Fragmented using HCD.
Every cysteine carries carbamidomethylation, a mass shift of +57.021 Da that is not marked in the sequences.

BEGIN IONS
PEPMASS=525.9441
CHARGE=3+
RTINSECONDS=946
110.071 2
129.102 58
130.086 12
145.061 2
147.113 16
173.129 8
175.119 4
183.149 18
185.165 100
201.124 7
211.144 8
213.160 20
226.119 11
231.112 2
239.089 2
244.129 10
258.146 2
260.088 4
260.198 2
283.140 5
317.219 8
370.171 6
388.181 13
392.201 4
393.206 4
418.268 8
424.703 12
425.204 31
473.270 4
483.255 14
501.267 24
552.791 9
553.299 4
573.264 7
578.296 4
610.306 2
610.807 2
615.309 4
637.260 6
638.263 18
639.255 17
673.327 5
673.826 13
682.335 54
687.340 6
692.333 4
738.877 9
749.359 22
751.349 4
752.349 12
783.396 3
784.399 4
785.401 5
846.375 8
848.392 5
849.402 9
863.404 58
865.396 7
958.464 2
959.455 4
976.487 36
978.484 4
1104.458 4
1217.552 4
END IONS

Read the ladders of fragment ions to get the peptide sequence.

The precursor, m/z 525.9441 with charge state 3+, has neutral mass 1574.810 Da.

Reading the y ions from the C-terminus, with water plus a proton (19.018) as the start:
y1 147.113: +128.095 = K
y2 260.198: +113.085 = L/I
y3 317.219: +57.021 = G
y4 418.268: +101.049 = T
y5 578.296: +160.028 = C(+57.02)
y6 692.333: +114.037 = N
y7 749.359: +57.026 = G
y8 863.404: +114.045 = N
y9 976.487: +113.083 = L/I
Beyond the last y ion, up to the whole peptide (MH+): 599.33 = residues left unassigned

These steps get as far as {599.33}LNGNCTGLK, leaving the gaps open. Mass does not tell L from I, so L stands for either.

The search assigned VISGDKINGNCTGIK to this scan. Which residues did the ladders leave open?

Gap 599.33 -> VISGDK (599.328)
Whole peptide: calculated 1574.809 Da, measured 1574.810.

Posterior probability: 99%
Annotation: 129.102: y1-H2O, 130.086: y1-NH3, 145.061: SG internal, 147.113: y1, 185.165: a2, 201.124: y4-NH3^2+, 213.160: b2, 244.129: DK internal, 258.146: ISG internal, 260.088: SGD internal, 260.198: y2, 317.219: y3, 388.181: SGDK internal, 418.268: y4, 552.791: y10^2+, 578.296: y5, 610.306: y11^2+, 610.807: y11^2+ 13C, 673.327: y13-H2O^2+, 673.826: y13-NH3^2+, 682.335: y13^2+, 692.333: y6, 738.877: y14^2+, 749.359: y7, 846.375: y8-NH3, 863.404: y8, 959.455: y9-NH3, 976.487: y9